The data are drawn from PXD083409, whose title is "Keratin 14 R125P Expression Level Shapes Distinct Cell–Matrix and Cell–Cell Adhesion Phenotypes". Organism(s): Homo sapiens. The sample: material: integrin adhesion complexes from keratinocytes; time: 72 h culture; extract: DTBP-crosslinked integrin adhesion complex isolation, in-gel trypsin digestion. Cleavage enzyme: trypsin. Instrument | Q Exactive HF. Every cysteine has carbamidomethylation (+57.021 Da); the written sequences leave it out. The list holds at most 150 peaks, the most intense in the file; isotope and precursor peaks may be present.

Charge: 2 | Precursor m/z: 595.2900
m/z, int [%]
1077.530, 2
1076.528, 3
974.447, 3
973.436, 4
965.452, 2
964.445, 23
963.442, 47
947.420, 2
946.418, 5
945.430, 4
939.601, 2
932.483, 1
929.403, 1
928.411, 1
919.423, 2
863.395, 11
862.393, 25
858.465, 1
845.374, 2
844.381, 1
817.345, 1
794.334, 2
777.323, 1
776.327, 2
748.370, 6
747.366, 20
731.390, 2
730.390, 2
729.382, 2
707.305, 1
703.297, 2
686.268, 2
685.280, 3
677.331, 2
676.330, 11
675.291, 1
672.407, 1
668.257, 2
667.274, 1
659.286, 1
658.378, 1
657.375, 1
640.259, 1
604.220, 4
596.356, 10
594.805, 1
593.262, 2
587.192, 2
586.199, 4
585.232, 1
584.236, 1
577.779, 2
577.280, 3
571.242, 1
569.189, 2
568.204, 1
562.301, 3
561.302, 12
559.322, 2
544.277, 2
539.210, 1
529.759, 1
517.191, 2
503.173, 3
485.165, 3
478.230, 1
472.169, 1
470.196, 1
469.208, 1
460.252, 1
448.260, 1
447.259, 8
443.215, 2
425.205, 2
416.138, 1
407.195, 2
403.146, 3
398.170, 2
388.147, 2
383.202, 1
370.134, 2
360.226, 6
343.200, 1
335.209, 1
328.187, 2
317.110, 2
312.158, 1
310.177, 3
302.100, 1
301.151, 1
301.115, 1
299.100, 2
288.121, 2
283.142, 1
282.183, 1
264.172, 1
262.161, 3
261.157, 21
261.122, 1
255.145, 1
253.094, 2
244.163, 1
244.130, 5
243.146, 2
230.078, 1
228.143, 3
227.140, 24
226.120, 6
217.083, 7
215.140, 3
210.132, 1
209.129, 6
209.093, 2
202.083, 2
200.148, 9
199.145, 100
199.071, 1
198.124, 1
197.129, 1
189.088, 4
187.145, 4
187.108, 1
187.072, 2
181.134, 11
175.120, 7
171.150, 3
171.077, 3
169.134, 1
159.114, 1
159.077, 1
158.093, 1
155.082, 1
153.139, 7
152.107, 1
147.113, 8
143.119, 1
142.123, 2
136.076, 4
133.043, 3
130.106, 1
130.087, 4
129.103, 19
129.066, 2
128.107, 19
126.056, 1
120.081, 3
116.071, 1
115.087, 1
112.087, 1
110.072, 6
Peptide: (+42.01)-ALTDADNSVNK (0.70)
Neutral mass: 1188.565 Da
Peak identities:
* 147.113 = y1
* 261.157 = y2
* 360.226 = y3
* 447.259 = y4
* 561.302 = y5
* 676.330 = y6
* 747.366 = y7
* 862.393 = y8
* 963.442 = y9
* 1076.528 = y10
* 227.140 = b2
* 328.187 = b3
* 443.215 = b4
* 129.103 = y1-H2O
* 130.087 = y1-NH3
* 243.146 = y2-H2O
* 244.130 = y2-NH3
* 343.200 = y3-NH3
* 544.277 = y5-NH3
* 844.381 = y8-H2O
* 845.374 = y8-NH3
* 945.430 = y9-H2O
* 946.418 = y9-NH3
* 529.759 = y10-H2O²⁺
* 209.129 = b2-H2O
* 310.177 = b3-H2O
* 425.205 = b4-H2O
* 199.145 = a2
* 159.077 = internal DA-CO
* 159.114 = internal SV-CO
* 187.072 = internal DA
* 187.108 = internal SV
* 187.145 = internal LT-CO
* 189.088 = internal TD-CO
* 197.129 = internal LT-H2O
* 199.071 = internal TD-H2O
* 202.083 = internal NS
* 215.140 = internal LT
* 217.083 = internal TD
* 230.078 = internal DN
* 283.142 = internal NSV-H2O
* 288.121 = internal TDA
* 299.100 = internal DNS-H2O
* 301.115 = internal ADN
* 301.151 = internal NSV
* 302.100 = internal DAD
* 317.110 = internal DNS
* 388.147 = internal ADNS
* 403.146 = internal TDAD
* 130.106 = y1-H2O iso1
* 200.148 = a2 iso1
* 210.132 = b2-H2O iso1
* 228.143 = b2 iso1
* 262.161 = y2 iso1
* 448.260 = y4 iso1
* 562.301 = y5 iso1
* 677.331 = y6 iso1
* 748.370 = y7 iso1
* 863.395 = y8 iso1
* 947.420 = y9-NH3 iso1
* 964.445 = y9 iso1
* 965.452 = y9 iso2
* 1077.530 = y10 iso1